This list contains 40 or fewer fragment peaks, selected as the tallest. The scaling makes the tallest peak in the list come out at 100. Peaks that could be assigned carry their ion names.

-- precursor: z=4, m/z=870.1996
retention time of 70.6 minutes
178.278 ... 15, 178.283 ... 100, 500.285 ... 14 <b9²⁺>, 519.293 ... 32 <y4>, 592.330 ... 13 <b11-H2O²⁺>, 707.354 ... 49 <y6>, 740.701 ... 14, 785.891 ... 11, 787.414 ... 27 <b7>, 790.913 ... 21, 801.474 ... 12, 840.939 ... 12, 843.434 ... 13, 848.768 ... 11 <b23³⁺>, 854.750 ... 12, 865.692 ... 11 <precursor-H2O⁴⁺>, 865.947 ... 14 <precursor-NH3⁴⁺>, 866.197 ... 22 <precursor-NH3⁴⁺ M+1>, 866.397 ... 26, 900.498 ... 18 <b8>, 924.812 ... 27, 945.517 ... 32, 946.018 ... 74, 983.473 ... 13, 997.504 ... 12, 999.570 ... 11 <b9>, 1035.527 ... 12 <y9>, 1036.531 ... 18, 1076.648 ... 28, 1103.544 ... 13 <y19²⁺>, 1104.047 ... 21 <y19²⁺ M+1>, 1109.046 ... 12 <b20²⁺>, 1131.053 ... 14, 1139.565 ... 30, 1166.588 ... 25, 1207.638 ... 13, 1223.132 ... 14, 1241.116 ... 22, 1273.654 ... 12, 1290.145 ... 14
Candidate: VRGM[Oxidation]DIVIVTTANTDEEARELLTQVGMPFQK (90%)
Chemical formula: C149H249N41O50S2
Calculated mass: 3476.7643 Da
Error: +1.4 ppm
Share of listed intensity explained: 33%
Bond coverage: 9 of 30
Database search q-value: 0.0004
Precursor neutral mass: 3476.769 Da
Order taken from the database: V1-V7, T10-A12, N13-E20, Q24-V25, G26-M27, P28-K31

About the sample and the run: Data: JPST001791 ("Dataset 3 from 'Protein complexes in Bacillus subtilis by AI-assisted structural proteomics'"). Taxon: Bacillus subtilis subsp. subtilis str. 168. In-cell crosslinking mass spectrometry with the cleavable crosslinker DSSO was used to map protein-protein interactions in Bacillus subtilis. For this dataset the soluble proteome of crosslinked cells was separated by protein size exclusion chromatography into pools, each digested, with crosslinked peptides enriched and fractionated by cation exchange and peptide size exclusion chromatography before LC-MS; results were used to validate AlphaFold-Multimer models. Digest: trypsin. Spectra were acquired on Orbitrap Fusion Lumos.